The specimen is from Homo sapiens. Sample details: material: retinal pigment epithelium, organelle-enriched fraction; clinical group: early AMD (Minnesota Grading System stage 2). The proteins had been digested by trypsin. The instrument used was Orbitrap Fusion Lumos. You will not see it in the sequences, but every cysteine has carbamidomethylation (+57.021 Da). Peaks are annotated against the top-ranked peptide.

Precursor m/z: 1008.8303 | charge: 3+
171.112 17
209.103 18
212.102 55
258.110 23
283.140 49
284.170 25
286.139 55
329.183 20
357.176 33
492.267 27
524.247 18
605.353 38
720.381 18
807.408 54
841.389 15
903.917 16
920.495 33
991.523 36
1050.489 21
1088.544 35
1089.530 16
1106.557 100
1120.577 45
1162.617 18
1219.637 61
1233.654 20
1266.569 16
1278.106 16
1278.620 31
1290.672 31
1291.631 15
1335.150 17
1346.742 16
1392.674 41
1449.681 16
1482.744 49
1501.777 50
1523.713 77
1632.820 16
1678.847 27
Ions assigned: 284.170 y2 +HK | 492.267 y4 +HA | 605.353 y5 +L | 720.381 y6 +D | 807.408 y7 +S | 920.495 y8 +L | 991.523 y9 +A | 1106.557 y10 +S(fo) | 1219.637 y11 +L | 1290.672 y12 +A | 1501.777 y14 +PN | 1632.820 y15 +M | 1278.106 y24^2+ | 171.112 b2 +VA | 286.139 b3 +D | 357.176 b4 +A | 1162.617 b12 | 1392.674 b14 +DD | 1523.713 b15 +M | 1088.544 y10-18 | 1089.530 y10-17 | 329.183 a4 | 209.103 internal AH | 212.102 internal PN | 258.110 internal ADA | 283.140 internal PNA
Candidates:
1) VADALTNAVAHVDDMPNALS(fo)ALSDLHAHK (90%)
Calculated mass: 3023.4771 Da | Mass error: -2.6 ppm | Matched intensity: 75% | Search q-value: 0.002 | From protein: Hemoglobin subunit alpha (HBA1, P69905) | Residues: 63-91 | Measured neutral mass: 3023.469 Da | Residues whose order the peaks leave open: V1-A2, T6-V12, P16-N17, H26-A27, H28-K29